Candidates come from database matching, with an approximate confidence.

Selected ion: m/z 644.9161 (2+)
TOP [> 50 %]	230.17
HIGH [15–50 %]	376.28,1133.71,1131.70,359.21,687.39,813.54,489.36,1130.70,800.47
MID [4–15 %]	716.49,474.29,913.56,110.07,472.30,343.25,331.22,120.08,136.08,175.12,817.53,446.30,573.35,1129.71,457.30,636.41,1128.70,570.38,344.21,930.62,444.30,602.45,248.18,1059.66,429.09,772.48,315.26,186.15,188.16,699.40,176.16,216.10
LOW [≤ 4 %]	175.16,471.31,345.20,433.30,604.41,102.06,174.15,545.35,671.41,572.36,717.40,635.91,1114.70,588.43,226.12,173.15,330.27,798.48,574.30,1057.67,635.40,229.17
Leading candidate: [TMT6plex]-ELTNILK[TMT6plex], firm, 98%
Chemical formula: C53[13C]8H107N11[15N]2O16
Monoisotopic mass: 1287.8168 Da
Precursor mass error: +0.7 ppm
Bond coverage: 6 of 6
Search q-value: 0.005
Protein: Transforming growth factor-beta-induced protein ig-h3 (Tgfbi, D4A8G5)
Residues: 564-570
Order taken from the database: none
Matched peaks:
mz,ion
102.06,immonium E
230.17,cleaved tag
331.22,a1
359.21,b1
376.28,y1
444.30,a2
457.30,y6-NH3++
472.30,b2
489.36,y2
545.35,a3
573.35,b3
602.45,y3
635.91,precursor-H2O++
636.41,precursor-NH3++
687.39,b4
716.49,y4
772.48,a5
800.47,b5
817.53,y5
913.56,b6
930.62,y6

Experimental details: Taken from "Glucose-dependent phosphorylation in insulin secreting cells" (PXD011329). The sample was prepared from Rattus norvegicus. Experimental condition: strain: INS-1E; material: cell lysate; medium: Krebs-Ringer bicarbonate HEPES buffer; multiplexed conditions: high glucose 16.7 mM and low glucose 2.5 mM at 5, 30 and 60 min. Digestion of the proteins employed trypsin. For these measurements the instrument was LTQ Orbitrap Elite.